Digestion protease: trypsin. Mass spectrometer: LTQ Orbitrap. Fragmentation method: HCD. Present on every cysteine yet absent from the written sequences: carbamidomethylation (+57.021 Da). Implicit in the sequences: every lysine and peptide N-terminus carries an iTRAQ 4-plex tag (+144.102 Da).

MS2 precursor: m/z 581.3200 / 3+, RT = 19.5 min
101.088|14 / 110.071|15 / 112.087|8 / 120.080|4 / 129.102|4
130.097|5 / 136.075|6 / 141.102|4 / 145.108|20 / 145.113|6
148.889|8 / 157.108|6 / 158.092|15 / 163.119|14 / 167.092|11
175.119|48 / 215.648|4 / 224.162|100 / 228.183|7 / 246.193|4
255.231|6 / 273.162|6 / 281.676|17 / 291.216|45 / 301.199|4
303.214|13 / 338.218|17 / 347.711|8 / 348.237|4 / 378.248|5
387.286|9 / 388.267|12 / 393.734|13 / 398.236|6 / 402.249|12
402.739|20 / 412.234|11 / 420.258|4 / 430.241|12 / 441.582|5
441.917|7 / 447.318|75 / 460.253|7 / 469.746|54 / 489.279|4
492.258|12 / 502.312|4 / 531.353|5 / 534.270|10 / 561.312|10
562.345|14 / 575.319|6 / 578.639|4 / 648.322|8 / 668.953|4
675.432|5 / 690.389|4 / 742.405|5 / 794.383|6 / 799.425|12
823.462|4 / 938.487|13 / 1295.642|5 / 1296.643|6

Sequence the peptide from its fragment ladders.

Precursor (3+) at m/z 581.3200: neutral mass 1740.938 Da.

y-ion ladder, read starting at the C-terminus, from H2O plus a proton (19.018):
y1 175.119: +156.101 = R
y2 447.318: +272.199 = K(+144.10)
y3 562.345: +115.027 = perhaps D
y4 675.432: +113.087 = L/I
The whole peptide (MH+) lies 1066.51 above the last y ion, matching a gap, not read here

Take a proton (1.007) as the start and read the b series from the N-terminus:
b2 531.353: +530.346 = tentatively K(+144.10) + N, after taking off the terminal +144.10, order unknown
b4 823.462: +292.109 = tentatively E + Y, order unknown
b5 938.487: +115.025 = D
b(n) 1295.642: +357.155 = a gap, not read here
The gap from the last b ion to the whole peptide (MH+, less water) is 428.29, which corresponds to tentatively K(+144.10) + R, order unknown

Between the cleavages of b 938.487 and y 675.432, by the precursor mass: 129.03 = E

From these steps alone: [530.346][292.109]DEL[115.027]KR. Leu and Ile weigh the same, so both are written L.

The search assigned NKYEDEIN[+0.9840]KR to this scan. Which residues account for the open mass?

- [+144.1021]-NK[+144.1021]: calculated 530.342, observed 530.346
- YE: calculated 292.106, observed 292.109
- N[+0.9840]: calculated 115.027, observed 115.027
Whole peptide: calculated 1740.937 Da, measured 1740.938.

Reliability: very strong
Peak annotations: y2^2+ (224.162) | y2 (447.318) | b5^2+ (469.746) | y1 (175.119) | y5^2+ (402.739) | intact tag (145.108) | y3^2+ (281.676) | y4^2+ (338.218) | y1-NH3 (158.092) | y3 (562.345) | y5-H2O^2+ (393.734) | b5 (938.487) | b4^2+ (412.234) | b6^2+ (534.270) | b8^2+ (648.322) | R-NH3 immonium (112.087) | b3^2+ (347.711) | y6^2+ (460.253) | precursor-H2O^3+ (575.319) | y3-NH3^2+ (273.162) | Y immonium (136.075) | b8 isotope (1296.643) | y1-H2O (157.108) | b8 (1295.642) | y9^2+ (742.405) | b2 (531.353) | y4 (675.432) | y2-NH3^2+ (215.648) | b4 (823.462)